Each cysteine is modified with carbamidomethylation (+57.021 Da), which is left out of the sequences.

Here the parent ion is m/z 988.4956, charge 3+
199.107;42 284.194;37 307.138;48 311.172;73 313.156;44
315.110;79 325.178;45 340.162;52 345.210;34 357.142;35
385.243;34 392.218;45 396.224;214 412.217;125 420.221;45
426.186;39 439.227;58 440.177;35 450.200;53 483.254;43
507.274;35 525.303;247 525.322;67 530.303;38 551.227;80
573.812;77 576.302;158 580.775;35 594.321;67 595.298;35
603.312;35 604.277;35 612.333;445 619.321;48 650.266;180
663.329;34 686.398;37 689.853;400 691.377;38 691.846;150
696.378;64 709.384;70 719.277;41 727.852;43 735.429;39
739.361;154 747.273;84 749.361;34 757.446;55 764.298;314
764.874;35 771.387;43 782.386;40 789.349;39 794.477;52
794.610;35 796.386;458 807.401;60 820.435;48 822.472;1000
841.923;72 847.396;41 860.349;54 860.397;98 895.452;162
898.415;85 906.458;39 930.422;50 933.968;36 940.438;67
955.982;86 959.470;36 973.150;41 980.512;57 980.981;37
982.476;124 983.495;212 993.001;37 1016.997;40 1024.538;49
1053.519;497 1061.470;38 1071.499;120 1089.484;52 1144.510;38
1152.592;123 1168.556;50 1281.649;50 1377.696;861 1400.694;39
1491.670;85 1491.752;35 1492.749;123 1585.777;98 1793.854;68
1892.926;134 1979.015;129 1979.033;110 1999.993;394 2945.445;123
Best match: TPNVLSPIPGCTYANPQ[Deamidated]VASVGYTEAGAK
Confidence: likely
Could also be: TPNVLSPIPGCTYANPQVASVGYTEAGAK as its M+1 isotope - unlikely; TPNVLSPIPGCTYAN[Deamidated]PQVASVGYTEAGAK - unlikely
Annotated peaks, assuming the first:
822.47,b8
1053.52,y11
796.39,y8
612.33,b6
689.85,y14++
525.30,b5
895.45,y9
576.30,y6
739.36,y7
1892.93,b18-H2O
412.22,b4
982.48,y10
1152.59,y12
1492.75,y15
1071.50,y21++
1585.78,b15
315.11,internal PGC
311.17,internal PNV
709.38,b7
1793.85,b17-H2O
594.32,b6-H2O
439.23,y9-H2O++
450.20,internal TYAN
794.48,a8
1281.65,y13
313.16,b3
199.11,b2
782.39,y16++
1400.69,b13
691.38,b7-H2O
595.30,b6-NH3

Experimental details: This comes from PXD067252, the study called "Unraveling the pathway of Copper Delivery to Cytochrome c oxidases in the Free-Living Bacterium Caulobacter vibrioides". Species of origin: Caulobacter vibrioides NA1000. Conditions of this sample: strain: NA1000; material: whole cells. The protease here was trypsin. Source instrument: timsTOF Pro.